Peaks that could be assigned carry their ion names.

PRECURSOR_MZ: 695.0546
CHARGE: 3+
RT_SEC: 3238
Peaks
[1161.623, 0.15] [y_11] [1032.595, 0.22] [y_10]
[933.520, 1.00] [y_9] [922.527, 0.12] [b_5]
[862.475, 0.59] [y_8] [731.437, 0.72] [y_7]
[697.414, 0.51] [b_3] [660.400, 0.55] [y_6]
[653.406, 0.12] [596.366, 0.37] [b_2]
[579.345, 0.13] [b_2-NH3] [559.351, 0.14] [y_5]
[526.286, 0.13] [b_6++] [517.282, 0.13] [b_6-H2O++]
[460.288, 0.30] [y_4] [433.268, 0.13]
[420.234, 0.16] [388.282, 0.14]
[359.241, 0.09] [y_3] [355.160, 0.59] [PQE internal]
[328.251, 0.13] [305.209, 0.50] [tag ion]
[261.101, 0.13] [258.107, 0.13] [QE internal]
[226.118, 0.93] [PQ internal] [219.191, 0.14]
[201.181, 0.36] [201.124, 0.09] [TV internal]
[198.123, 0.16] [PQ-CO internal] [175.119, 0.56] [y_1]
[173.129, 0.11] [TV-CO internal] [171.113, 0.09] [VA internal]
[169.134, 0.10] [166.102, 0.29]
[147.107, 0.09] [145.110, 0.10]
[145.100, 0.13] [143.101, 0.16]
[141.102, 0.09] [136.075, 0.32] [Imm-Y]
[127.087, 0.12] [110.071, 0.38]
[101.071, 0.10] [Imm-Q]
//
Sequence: K(itraq8)YTPQEVAMATVTALR
Confidence: fairly confident
Mods: an iTRAQ 8-plex tag on K1
Formula: C85[13C]7H155N24[15N]O27S
Precursor mass error: -1.5 ppm
Cleavages seen: 12 of 15
Protein's organism: Ctenopharyngodon idella

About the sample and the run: The biological source of the sample is Ctenopharyngodon idella. The proteins were cleaved with trypsin. MS used: Q Exactive.